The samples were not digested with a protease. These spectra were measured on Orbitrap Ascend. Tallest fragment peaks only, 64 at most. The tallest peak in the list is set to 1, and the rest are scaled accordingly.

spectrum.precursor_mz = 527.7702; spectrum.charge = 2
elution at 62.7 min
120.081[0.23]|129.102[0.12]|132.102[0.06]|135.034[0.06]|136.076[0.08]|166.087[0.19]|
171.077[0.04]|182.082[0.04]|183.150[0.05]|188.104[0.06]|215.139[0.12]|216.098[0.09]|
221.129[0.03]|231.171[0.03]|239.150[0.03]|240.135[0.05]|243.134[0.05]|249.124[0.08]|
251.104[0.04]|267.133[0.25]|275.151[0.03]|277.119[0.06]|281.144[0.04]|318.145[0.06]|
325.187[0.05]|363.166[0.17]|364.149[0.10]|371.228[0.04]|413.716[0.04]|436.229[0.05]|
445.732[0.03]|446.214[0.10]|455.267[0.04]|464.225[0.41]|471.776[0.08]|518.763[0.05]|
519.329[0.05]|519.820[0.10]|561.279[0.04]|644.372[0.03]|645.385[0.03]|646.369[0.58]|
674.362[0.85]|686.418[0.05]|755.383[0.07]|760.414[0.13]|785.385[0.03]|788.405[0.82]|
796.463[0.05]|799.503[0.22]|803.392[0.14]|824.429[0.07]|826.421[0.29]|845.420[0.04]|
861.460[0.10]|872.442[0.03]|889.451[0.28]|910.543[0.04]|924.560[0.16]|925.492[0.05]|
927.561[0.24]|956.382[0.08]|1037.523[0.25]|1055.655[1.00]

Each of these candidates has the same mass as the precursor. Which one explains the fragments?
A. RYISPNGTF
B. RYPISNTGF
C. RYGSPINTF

Candidate C, RYGSPINTF.

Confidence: confident, 99%
Fragment assignments:
674.362  b6+
788.405  b7+
646.369  a6+
464.225  b4+
889.451  b8+
267.133  y2+
120.081  imm F
166.087  y1+
363.166  y3-H2O+
760.414  a7+
446.214  b4-H2O+
364.149  y3-NH3+
861.460  a8+
216.098  NT internal
249.124  y2-H2O+
136.076  imm Y
188.104  NT-CO internal
518.763  p-H2O++
436.229  b8-H2O++
325.187  PIN internal
561.279  b5+
281.144  b5++